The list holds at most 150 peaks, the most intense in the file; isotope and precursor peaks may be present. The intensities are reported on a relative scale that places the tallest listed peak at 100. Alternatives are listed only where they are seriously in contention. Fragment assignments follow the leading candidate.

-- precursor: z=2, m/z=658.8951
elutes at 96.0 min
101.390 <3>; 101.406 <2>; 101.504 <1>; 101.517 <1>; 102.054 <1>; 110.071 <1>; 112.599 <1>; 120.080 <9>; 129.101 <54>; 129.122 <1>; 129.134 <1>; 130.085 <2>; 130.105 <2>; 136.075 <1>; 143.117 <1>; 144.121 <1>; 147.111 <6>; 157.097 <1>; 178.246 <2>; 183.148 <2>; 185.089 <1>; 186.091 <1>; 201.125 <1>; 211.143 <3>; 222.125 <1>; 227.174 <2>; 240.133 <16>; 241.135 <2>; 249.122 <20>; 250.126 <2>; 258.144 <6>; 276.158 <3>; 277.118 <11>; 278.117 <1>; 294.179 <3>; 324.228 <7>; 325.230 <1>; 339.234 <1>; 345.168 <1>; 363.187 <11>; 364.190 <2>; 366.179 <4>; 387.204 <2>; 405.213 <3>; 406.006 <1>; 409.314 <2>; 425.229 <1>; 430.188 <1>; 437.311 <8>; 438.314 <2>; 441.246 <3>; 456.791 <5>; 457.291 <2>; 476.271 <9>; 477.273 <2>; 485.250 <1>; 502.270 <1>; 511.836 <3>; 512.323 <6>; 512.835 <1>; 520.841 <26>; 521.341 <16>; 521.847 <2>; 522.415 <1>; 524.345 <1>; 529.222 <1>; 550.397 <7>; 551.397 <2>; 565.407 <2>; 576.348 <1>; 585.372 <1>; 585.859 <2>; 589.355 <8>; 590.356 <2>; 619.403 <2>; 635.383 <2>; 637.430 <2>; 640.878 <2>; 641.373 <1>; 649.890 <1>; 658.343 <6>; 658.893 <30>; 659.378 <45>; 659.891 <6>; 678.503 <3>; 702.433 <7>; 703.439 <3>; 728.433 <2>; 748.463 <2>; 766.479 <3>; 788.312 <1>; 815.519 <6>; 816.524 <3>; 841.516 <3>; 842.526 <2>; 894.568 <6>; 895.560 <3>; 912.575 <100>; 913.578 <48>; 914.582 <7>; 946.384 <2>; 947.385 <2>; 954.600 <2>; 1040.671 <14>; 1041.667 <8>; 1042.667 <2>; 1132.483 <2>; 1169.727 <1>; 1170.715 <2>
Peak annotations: 147.111: y1 +K, 276.158: y2 +E, 363.187: y3 +S, 476.271: y4 +L, 589.355: y5 +L, 702.433: y6 +L, 815.519: y7 +L, 912.575: y8 +P, 456.791: y8^2, 1040.671: y9 +K, 520.841: y9^2, 277.118: b2 +FE, 405.213: b3 +K, 502.270: b4 +P, 728.433: b6 +LL, 841.516: b7 +L, 954.600: b8 +L, 129.101: y1-H2O, 130.085: y1-NH3, 258.144: y2-H2O, 894.568: y8-H2O, 511.836: y9-H2O^2, 387.204: b3-H2O, 249.122: a2, 649.890: p-H2O^2, 658.893: p^2, 183.148: int. PL-CO, 201.125: int. LS, 211.143: int. PL, 227.174: int. LL, 324.228: int. PLL, 437.311: int. PLLL, 550.397: int. PLLLL, 637.430: int. PLLLLS, 102.054: imm. E, 120.080: imm. F, 250.126: a2 13C, 325.230: int. PLL 13C, 364.190: y3 13C, 438.314: int. PLLL 13C, 457.291: y8^2 13C, 477.273: y4 13C, 521.341: y9^2 13C, 521.847: y9^2 13C2, 551.397: int. PLLLL 13C, 590.356: y5 13C, 703.439: y6 13C, 816.524: y7 13C, 842.526: b7 13C, 913.578: y8 13C, 914.582: y8 13C2, 1041.667: y9 13C, 1042.667: y9 13C2
Call: FEKPLLLLSEK
Posterior probability: 99%
Elemental formula: C63H105N13O17
Monoisotopic mass: 1315.7751 Da
Explained intensity: 75%
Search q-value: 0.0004
Termini: one end was not made by the enzyme

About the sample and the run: Sample details: organism: Saccharomyces cerevisiae. Cleaved with trypsin. The data were collected using HCD fragmentation.